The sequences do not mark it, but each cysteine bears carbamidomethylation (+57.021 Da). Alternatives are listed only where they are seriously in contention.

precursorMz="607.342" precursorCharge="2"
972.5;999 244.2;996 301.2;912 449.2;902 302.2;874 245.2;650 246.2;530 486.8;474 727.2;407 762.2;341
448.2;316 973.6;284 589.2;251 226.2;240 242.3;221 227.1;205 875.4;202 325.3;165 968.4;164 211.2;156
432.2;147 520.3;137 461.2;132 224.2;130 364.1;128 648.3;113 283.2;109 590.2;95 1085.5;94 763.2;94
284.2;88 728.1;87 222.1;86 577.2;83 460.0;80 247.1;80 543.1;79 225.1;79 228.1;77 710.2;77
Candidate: KLPLNSEADVK
P(correct): 0.99
Could also be: none
Elemental formula: C53H92N14O18
Bonds covered: 7 of 10
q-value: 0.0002
Protein's organism: Bacillus subtilis
Observed mass: 1212.669 Da
Stretches of unproven order: S6-E7, A8-D9, V10-K11
Fragment matches:
432.2,y4
648.3,y6
762.2,y7
875.4,y8
972.5,y9
486.8,y9^2
1085.5,y10
242.3,b2
968.4,b9
224.2,b2-H2O
763.2,y7 isotope
973.6,y9 isotope

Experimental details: Biological source: Bacillus subtilis subsp. subtilis NCIB 3610 = ATCC 6051 = DSM 10. Experimental condition: strain: NCIB 3610; material: pellicle biofilm cells; time: 28 h. The protease here was trypsin. Fragmentation was carried out by HCD. Expect fragment mass errors of up to 0.5 m/z.